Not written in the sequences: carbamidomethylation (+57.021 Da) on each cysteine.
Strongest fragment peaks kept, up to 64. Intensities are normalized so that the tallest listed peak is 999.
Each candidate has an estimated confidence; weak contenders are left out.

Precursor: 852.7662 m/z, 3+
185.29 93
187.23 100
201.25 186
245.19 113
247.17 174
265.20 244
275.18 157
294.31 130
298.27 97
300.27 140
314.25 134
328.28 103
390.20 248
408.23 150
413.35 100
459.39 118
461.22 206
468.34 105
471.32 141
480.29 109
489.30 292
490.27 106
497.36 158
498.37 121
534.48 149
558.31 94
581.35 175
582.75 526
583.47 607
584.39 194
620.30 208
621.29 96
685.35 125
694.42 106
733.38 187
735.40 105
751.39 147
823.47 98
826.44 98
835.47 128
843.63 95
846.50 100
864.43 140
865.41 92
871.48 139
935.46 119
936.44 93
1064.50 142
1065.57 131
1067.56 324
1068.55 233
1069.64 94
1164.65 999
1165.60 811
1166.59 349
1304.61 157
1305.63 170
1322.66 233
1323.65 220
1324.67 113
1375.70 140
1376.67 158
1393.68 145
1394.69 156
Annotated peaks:
y2 +FK	294.31
y3 +W	480.29
y4 +T	581.35
y5 +I	694.42
y6 +E	823.47
y8 +PF	1067.56
y8 2+	534.48
y9 +P	1164.65
y11 +GT	1322.66
y12 +A	1393.68
b3 +EYD	408.23
b6 +VML	751.39
b7 +L	864.43
b8 +A	935.46
b9 +E	1064.50
b2-H2O	275.18
b3-H2O	390.20
b4-H2O	489.30
b5-H2O	620.30
b6-H2O	733.38
a2	265.20
y9 2+ or b10 2+	582.75
b4-H2O isotope	490.27
b5-H2O isotope	621.29
b7 isotope	865.41
y8 isotope	1068.55
y9 isotope	1165.60
y11 isotope	1323.65
y12 isotope	1394.69
Top hit: EYDVMLLAEVAGTPPFEITWFK
Confidence in the match: very strong
Modified residues: none; Precursor error: +4.3 ppm; Explained intensity: 57%; Backbone bonds with an ion: 14 of 21; Protein match: Titin (TTN, Q8WZ42); Protein positions: 5334-5355; Taxon: Homo sapiens

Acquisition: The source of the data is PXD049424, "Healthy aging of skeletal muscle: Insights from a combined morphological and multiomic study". Source species: Homo sapiens. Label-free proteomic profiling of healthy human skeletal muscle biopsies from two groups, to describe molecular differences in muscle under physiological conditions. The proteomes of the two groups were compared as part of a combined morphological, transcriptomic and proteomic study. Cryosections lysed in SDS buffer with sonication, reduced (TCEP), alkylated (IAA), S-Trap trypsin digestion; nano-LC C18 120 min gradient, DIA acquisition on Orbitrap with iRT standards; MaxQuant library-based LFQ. Conditions of this sample: material: skeletal muscle biopsy; clinical group: healthy (no neuromuscular disorder); extract: whole tissue protein lysate, tryptic digest. Peptides were generated by digestion with trypsin. Recorded with HCD fragmentation (instrument: Orbitrap Fusion Lumos). Fragment m/z values are accurate only to about 0.5.